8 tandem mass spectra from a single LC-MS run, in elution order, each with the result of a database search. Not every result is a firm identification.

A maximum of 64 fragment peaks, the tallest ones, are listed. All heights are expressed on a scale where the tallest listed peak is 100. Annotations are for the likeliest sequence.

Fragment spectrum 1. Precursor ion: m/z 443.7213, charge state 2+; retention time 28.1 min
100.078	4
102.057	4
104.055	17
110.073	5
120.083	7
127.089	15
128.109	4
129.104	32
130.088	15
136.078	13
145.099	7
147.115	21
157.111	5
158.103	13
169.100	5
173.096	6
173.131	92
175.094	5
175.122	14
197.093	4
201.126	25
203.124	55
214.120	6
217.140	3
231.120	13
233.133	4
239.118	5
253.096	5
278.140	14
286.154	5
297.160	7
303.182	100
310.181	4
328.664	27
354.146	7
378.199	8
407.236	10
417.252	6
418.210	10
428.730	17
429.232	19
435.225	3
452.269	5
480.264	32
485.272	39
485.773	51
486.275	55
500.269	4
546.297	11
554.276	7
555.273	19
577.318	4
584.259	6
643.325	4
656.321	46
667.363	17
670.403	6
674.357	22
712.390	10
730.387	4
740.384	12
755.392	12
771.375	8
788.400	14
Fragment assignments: 175.122 -> y1, 303.182 -> y2, 418.210 -> y3, 555.273 -> y4, 278.140 -> y4^2, 656.321 -> y5, 328.664 -> y5^2, 755.392 -> y6, 378.199 -> y6^2, 231.120 -> b2, 584.259 -> b5, 157.111 -> y1-H2O, 286.154 -> y2-NH3, 203.124 -> a2, 354.146 -> THD internal, 104.055 -> immonium M, 110.073 -> immonium H
Candidate: MVTHDQR, probability 99%
Precursor neutral mass: 885.428 Da

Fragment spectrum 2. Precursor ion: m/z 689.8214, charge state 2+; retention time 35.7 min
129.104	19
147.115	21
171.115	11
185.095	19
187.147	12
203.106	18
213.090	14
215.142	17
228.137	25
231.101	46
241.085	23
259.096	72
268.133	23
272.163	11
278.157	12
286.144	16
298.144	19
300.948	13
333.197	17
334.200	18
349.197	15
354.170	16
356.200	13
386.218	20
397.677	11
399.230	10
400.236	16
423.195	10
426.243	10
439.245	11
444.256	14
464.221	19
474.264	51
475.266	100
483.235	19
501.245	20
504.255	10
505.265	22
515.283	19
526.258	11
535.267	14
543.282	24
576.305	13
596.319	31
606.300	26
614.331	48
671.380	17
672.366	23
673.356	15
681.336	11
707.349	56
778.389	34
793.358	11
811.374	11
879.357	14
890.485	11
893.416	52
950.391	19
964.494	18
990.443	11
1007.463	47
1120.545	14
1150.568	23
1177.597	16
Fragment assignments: 147.115 -> y1, 278.157 -> y2, 349.197 -> y3, 464.221 -> y4, 535.267 -> y5, 606.300 -> y6, 707.349 -> y7, 778.389 -> y8, 893.416 -> y9, 1007.463 -> y10, 1120.545 -> y11, 259.096 -> b2, 129.104 -> y1-H2O, 241.085 -> b2-H2O, 354.170 -> b3-H2O, 231.101 -> a2
Candidate: EELNN[+0.9840]ATAADAMK, probability 98%
Precursor neutral mass: 1377.628 Da

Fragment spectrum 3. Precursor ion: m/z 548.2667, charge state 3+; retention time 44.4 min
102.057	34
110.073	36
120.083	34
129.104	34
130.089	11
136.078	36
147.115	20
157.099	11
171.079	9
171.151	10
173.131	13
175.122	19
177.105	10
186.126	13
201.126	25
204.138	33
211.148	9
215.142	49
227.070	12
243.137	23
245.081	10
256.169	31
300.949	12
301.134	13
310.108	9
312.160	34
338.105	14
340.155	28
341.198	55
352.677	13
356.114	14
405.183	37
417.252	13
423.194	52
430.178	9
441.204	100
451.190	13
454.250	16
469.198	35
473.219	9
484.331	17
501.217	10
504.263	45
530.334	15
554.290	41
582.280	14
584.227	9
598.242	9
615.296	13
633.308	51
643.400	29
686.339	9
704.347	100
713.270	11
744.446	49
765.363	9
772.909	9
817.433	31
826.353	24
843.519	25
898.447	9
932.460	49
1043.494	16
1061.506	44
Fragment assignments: 147.115 -> y1, 204.138 -> y2, 341.198 -> y3, 504.263 -> y4, 633.308 -> y5, 704.347 -> y6, 352.677 -> y6^2, 817.433 -> y7, 932.460 -> y8, 1061.506 -> y9, 243.137 -> b2, 340.155 -> b3, 469.198 -> b4, 582.280 -> b5, 826.353 -> b7, 129.104 -> y1-H2O, 130.089 -> y1-NH3, 186.126 -> y2-H2O, 615.296 -> y5-H2O, 686.339 -> y6-H2O, 1043.494 -> y9-H2O, 451.190 -> b4-H2O, 215.142 -> a2, 312.160 -> a3, 441.204 -> a4, 554.290 -> a5, 227.070 -> ED[-18.0106] internal, 245.081 -> ED internal, 301.134 -> YH internal, 338.105 -> ED[-18.0106]E-H2O internal, 356.114 -> ED[-18.0106]E internal, 430.178 -> EYH internal, 501.217 -> AEYH internal, 102.057 -> immonium E, 110.073 -> immonium H, 136.078 -> immonium Y
Candidate: IED[-18.0106]ELEDLAEYHGK, probability 80%; alternatively IEDE[-18.0106]LEDLAEYHGK, probability 10%
Precursor neutral mass: 1641.778 Da

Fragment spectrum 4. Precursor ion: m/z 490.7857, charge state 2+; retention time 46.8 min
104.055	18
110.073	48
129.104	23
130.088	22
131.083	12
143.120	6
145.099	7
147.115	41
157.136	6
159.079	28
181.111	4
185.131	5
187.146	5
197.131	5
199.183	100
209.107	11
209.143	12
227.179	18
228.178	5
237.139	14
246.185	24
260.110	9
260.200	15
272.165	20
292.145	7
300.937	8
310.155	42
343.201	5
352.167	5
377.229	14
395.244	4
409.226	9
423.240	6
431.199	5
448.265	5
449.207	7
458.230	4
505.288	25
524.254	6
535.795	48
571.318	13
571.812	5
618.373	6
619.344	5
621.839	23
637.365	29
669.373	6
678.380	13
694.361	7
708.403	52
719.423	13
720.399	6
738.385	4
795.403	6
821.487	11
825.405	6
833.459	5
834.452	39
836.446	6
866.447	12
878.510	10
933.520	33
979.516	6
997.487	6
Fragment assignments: 147.115 -> y1, 260.200 -> y2, 637.365 -> y5, 708.403 -> y6, 821.487 -> y7, 878.510 -> y8, 159.079 -> b2, 272.165 -> b3, 343.201 -> b4, 833.459 -> b8, 129.104 -> y1-H2O, 130.088 -> y1-NH3, 237.139 -> y4-NH3^2, 131.083 -> a2, 449.207 -> AFTE internal
Candidate: TGLAFTEIK at M+1, probability 99%
Precursor neutral mass: 979.557 Da (M+1 peak)

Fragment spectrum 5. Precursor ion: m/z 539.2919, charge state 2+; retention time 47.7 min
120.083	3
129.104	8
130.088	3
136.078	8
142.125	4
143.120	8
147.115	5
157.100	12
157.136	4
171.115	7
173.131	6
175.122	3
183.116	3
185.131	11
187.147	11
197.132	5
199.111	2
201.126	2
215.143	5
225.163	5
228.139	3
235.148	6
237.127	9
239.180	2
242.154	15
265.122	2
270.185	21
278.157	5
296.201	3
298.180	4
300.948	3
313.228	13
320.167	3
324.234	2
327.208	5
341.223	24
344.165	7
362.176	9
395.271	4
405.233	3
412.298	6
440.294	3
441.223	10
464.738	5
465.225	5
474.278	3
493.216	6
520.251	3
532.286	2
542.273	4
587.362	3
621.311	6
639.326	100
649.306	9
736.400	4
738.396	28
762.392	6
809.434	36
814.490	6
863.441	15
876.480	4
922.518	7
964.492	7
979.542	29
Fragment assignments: 175.122 -> y1, 405.233 -> y3, 649.306 -> y5, 762.392 -> y6, 863.441 -> y7, 964.492 -> y8, 215.143 -> b2, 197.132 -> b2-H2O, 298.180 -> b3-H2O, 187.147 -> a2
Candidate: ITTLEN[+0.9840]MVR, probability 90%
Precursor neutral mass: 1076.569 Da

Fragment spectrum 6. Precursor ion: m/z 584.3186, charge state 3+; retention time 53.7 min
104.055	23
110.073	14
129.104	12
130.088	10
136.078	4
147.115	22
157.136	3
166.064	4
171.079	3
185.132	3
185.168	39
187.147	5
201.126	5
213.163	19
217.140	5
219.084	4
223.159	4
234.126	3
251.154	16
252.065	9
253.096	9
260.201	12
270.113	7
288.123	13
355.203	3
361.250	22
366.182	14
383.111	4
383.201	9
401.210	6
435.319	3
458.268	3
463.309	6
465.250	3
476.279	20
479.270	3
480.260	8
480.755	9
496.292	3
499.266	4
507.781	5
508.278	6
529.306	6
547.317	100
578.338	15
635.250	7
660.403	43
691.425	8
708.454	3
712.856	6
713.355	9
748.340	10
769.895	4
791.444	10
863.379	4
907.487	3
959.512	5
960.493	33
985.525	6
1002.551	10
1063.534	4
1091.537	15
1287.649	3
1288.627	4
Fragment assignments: 147.115 -> y1, 260.201 -> y2, 361.250 -> y3, 476.279 -> y4, 547.317 -> y5, 660.403 -> y6, 791.444 -> y7, 1288.627 -> y12, 713.355 -> y13^2, 769.895 -> y14^2, 213.163 -> b2, 463.309 -> b4, 578.338 -> b5, 691.425 -> b6, 960.493 -> b9, 480.755 -> b9^2, 1091.537 -> b10, 129.104 -> y1-H2O, 130.088 -> y1-NH3, 458.268 -> y4-H2O, 529.306 -> y5-H2O, 185.168 -> a2, 1063.534 -> a10, 157.136 -> LA-CO internal, 185.132 -> LA internal, 223.159 -> LH-CO internal, 251.154 -> LH internal, 253.096 -> HD internal, 270.113 -> ADT-H2O internal, 288.123 -> ADT internal, 366.182 -> LHD internal, 401.210 -> LADT internal, 465.250 -> VLHD internal, 479.270 -> LHDI internal, 104.055 -> immonium M, 110.073 -> immonium H
Candidate: LVLHDIN[-17.0265]GDMLADTLK, probability 70%
Precursor neutral mass: 1749.934 Da

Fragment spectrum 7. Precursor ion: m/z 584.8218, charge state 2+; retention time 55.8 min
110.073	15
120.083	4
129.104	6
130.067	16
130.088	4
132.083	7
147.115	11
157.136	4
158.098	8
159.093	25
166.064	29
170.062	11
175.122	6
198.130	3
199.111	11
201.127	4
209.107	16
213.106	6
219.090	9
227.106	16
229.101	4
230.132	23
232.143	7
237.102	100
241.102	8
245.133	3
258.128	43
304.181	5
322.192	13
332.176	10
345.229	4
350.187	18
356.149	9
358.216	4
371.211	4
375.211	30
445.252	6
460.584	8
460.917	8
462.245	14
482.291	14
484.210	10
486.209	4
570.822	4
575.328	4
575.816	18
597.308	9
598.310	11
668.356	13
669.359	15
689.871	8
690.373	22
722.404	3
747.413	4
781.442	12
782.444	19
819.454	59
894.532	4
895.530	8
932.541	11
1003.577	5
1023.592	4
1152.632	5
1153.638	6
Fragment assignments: 147.115 -> y1, 375.211 -> y3, 462.245 -> y4, 575.328 -> y5, 722.404 -> y6, 819.454 -> y7, 932.541 -> y8, 1003.577 -> y9, 166.064 -> b1, 237.102 -> b2, 350.187 -> b3, 129.104 -> y1-H2O, 130.088 -> y1-NH3, 219.090 -> b2-H2O, 332.176 -> b3-H2O, 209.107 -> a2, 322.192 -> a3, 575.816 -> precursor-H2O^2, 201.127 -> LS internal, 245.133 -> PF internal, 358.216 -> LPF internal, 445.252 -> PFLS internal, 110.073 -> immonium H, 120.083 -> immonium F
Candidate: [+27.9949]-HALPFLSPMK, probability 85%
Precursor neutral mass: 1167.629 Da

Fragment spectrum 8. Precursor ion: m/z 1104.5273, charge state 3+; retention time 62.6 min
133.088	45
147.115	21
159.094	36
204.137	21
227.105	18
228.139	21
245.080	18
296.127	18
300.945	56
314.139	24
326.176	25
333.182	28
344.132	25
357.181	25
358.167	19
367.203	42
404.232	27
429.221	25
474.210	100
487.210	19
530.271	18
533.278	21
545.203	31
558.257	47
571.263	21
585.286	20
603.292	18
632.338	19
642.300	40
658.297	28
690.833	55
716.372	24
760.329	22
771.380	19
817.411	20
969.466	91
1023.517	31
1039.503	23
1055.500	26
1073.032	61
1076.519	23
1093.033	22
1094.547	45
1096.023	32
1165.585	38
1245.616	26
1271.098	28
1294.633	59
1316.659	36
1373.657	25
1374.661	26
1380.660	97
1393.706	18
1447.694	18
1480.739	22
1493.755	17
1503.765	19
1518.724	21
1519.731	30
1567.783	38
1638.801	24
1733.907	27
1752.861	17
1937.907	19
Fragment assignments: 147.115 -> y1, 204.137 -> y2, 367.203 -> y3, 716.372 -> y6, 1055.500 -> y9, 642.300 -> y11^2, 1380.660 -> y12, 690.833 -> y12^2, 1493.755 -> y13, 1937.907 -> y17, 969.466 -> y17^2, 1076.519 -> y19^2, 1271.098 -> y22^2, 545.203 -> b4, 658.297 -> b5, 771.380 -> b6, 1374.661 -> b11, 296.127 -> PES-H2O internal, 314.139 -> PES internal, 326.176 -> VPE internal, 357.181 -> NEL internal, 429.221 -> SMLP internal, 159.094 -> immonium W
Candidate: WDNELLEM[+15.9949]LN[+0.9840]VPESMLPEVHDSSYVYGK, probability 85%
Precursor neutral mass: 3310.560 Da

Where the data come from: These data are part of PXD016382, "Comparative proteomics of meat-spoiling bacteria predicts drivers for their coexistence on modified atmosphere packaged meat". Experimental condition: material: bacterial cells; medium: meat simulation medium; time: exponential growth phase. Digestion of the proteins employed trypsin. Fragmentation was carried out by HCD, with Q Exactive HF-X as the instrument.